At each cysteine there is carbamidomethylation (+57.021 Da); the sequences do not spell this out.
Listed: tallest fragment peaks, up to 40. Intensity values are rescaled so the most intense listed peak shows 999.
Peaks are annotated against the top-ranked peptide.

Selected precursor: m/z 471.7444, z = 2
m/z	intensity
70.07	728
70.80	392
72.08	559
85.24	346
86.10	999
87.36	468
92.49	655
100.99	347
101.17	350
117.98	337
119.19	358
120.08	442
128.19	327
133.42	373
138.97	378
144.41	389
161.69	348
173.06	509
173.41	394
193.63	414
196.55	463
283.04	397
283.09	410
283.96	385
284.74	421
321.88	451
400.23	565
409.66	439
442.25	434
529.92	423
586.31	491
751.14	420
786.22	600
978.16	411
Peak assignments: y3 = 400.23, y4 = 586.31, b2 = 173.06, immonium P = 70.07, immonium L/I = 86.10
Plausible peptides:
#1 DGALWPQR [90%]
PTMs: none
Explained intensity: 21%
Bond coverage: 3 of 7
Protein match: Ubiquitin-fold modifier-conjugating enzyme 1 (UFC1, A0A671VRQ1)
Position in protein: 24-31
Organism: Sparus aurata

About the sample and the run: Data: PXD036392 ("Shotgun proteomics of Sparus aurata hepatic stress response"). The sample analysed here came from Sparus aurata. Sample conditions: material: liver; trial: hypoxia; time: 48 h. Digestion: trypsin. Instrument = Q Exactive.